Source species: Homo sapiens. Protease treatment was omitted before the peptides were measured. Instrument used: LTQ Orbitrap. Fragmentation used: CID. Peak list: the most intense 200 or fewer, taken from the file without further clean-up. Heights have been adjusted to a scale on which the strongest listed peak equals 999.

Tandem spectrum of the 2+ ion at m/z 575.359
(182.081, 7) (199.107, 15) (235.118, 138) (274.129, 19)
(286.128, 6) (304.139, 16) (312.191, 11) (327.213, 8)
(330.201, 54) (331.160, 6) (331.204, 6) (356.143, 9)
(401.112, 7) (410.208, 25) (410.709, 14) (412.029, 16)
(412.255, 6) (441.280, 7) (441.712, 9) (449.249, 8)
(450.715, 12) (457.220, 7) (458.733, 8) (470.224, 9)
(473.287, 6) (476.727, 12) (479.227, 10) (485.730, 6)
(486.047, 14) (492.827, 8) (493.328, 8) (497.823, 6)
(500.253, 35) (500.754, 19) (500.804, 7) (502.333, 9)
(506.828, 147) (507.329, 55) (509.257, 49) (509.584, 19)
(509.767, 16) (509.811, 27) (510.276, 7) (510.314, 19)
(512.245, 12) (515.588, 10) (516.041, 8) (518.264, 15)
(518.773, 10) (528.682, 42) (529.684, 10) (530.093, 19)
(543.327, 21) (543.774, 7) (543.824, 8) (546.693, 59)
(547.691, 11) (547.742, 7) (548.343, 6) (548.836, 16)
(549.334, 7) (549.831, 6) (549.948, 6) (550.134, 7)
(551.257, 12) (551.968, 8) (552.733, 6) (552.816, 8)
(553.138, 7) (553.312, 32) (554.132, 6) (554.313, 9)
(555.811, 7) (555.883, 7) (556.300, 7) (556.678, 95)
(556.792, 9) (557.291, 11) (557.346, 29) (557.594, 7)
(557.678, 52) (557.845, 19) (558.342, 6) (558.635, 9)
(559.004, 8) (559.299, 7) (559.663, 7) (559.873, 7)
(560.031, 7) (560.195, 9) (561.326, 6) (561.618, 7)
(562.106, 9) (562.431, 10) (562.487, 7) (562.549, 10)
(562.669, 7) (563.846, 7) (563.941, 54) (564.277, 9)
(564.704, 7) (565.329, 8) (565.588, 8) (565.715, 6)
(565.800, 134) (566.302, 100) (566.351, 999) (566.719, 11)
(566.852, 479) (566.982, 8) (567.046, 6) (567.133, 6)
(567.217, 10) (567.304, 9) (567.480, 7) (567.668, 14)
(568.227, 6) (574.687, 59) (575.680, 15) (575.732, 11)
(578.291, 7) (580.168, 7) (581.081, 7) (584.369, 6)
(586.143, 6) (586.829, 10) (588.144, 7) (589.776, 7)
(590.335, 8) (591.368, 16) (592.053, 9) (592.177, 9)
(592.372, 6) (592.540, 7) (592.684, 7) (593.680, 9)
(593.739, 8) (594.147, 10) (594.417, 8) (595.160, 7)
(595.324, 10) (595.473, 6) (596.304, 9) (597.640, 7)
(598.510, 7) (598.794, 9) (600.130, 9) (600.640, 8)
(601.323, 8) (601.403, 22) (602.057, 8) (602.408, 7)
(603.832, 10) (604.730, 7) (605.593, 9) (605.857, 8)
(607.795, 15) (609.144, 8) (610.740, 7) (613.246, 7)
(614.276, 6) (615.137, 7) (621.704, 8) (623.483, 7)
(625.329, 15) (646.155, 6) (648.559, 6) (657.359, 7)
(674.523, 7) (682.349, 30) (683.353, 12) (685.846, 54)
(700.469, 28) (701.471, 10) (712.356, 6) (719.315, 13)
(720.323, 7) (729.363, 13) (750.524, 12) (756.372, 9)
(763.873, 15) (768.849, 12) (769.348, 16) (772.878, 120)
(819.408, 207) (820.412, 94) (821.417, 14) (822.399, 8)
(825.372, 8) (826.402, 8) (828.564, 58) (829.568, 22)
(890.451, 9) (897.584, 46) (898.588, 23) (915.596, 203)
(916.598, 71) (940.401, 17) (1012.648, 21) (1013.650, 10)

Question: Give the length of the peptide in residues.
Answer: Length: 10 residues.

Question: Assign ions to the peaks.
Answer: 502.333 y4+, 601.403 y5+ +V, 700.469 y6+ +V, 828.564 y7+ +K, 915.596 y8+ +S, 1012.648 y9+ +P, 506.828 y9++, 235.118 b2+ +HP, 509.811 b9++, 584.369 y5-NH3+, 897.584 y8-H2O+, 497.823 y9-H2O++, 304.139 b3-H2O+, 500.804 b9-H2O++, 566.351 prec-H2O++, 412.255 internal PSKV, 507.329 y9++ isotope, 510.314 b9++ isotope, 566.852 prec-H2O++ isotope, 602.408 y5+ isotope, 701.471 y6+ isotope, 829.568 y7+ isotope, 898.588 y8-H2O+ isotope, 916.598 y8+ isotope, 1013.650 y9+ isotope

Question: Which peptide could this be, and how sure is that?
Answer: HPSKVVITRL (0.99)
Probably co-isolated: RVAPEEHPTL [z=2] - 327.213 b3+, 330.201 y3+, 596.304 y5+, 682.349 b6+, 819.408 b7+, 822.399 y7+